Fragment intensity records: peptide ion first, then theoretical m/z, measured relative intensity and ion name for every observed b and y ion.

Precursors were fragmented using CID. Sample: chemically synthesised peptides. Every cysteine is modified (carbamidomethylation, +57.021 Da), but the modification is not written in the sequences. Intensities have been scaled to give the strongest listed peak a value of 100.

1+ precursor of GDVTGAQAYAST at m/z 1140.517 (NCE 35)
501.230 [2] "b6"
512.235 [3] "y5"
629.289 [16] "b7"
640.294 [6] "y6"
700.326 [28] "b8"
711.331 [1] "y7"
768.352 [3] "y8"
863.389 [83] "b9"
869.400 [5] "y9"
934.427 [100] "b10"
968.468 [2] "y10"
1021.458 [68] "b11"

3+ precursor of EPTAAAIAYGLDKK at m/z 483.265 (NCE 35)
275.208 [3] "y2"
397.724 [2] "y7++"
454.266 [4] "y8++"
470.225 [2] "b5"
489.785 [31] "y9++"
525.303 [67] "y10++"
560.340 [19] "y5"
611.346 [100] "y12++"

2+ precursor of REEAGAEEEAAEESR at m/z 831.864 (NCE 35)
262.151 [45] "y2"
286.151 [15] "b2"
372.170 [3] "b7++"
391.194 [32] "y3"
415.194 [23] "b3"
460.701 [4] "y8++"
486.231 [9] "b4"
501.212 [9] "b9++"
520.236 [13] "y4"
525.223 [5] "y9++"
536.731 [5] "b10++"
543.252 [11] "b5"
572.249 [8] "b11++"
589.252 [5] "y11++"
591.273 [17] "y5"
614.289 [19] "b6"
624.771 [13] "y12++"
636.771 [12] "b12++"
662.310 [79] "y6"
701.292 [2] "b13++"
743.332 [71] "b7"
744.808 [32] "b14++"
753.813 [18] "y14++"
791.353 [76] "y7"
872.374 [53] "b8"
920.396 [56] "y8"
1001.417 [77] "b9"
1049.438 [12] "y9"
1072.454 [30] "b10"
1120.475 [9] "y10"
1143.491 [40] "b11"
1177.497 [33] "y11"
1248.534 [63] "y12"
1272.534 [63] "b12"
1377.576 [20] "y13"
1401.576 [100] "b13"
1488.609 [19] "b14"
1506.619 [31] "y14"